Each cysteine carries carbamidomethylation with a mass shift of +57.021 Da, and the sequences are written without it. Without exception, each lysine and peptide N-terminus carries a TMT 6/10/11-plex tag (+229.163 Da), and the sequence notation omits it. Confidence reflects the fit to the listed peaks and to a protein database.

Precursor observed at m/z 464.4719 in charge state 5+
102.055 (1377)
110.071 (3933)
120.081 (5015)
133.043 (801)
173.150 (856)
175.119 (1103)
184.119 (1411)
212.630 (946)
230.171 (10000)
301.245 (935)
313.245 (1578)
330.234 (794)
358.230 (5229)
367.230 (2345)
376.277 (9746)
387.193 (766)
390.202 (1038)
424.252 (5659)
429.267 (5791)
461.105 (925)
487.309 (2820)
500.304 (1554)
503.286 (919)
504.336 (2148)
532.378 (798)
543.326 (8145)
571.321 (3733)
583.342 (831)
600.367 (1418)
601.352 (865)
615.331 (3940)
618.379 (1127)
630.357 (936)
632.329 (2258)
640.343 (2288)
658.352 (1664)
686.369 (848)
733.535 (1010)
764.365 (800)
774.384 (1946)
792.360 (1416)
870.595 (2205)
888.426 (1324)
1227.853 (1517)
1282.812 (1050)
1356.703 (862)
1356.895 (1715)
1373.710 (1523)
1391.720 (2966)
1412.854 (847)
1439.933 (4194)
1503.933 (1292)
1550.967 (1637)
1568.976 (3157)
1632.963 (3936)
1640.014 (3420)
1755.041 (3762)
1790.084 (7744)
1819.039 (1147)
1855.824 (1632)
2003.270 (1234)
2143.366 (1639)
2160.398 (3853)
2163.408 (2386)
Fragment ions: {"230.171": "intact tag", "376.277": "y1", "429.267": "b2", "358.230": "b1", "1439.933": "y6-CH4SO", "615.331": "b4", "1632.963": "y7", "110.071": "imm(H)", "1755.041": "y9-CH4SO", "1640.014": "y8-CH4SO", "1568.976": "y7-CH4SO", "870.595": "y3", "1356.895": "y5", "500.304": "b3", "1227.853": "y4", "102.055": "imm(E)", "1503.933": "y6", "1819.039": "y9", "733.535": "y2", "686.369": "b5", "330.234": "a1"}
Leading candidate: QAADAEM(+15.99)EKHKK
Estimated probability: 99%
Mods: oxidation on M7
Elemental formula: C89[13C]16H176N22[15N]4O29S
Monoisotopic mass: 2317.3235 Da
Intensity explained: 45%
From protein: Plectin (PLEC, Q15149)
Protein positions: 2298-2309
Protein's organism: Homo sapiens
Stretches of unproven order: none

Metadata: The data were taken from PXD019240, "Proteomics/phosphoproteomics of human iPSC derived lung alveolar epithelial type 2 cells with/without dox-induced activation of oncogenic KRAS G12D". Species: Homo sapiens. Recorded for this sample: strain: iPSC line with NKX2-1 GFP and SFTPC tdTomato reporters; material: iPSC-derived alveolar epithelial type 2 cells; genotype: doxycycline-inducible KRAS G12D in AAVS1; extract: whole proteome; tmt mix: doxycycline vs vehicle. enzyme=trypsin. Source instrument: Q Exactive HF-X. Peaks come from MaxQuant's processed lists, in which most multiply charged fragments are given as 1+.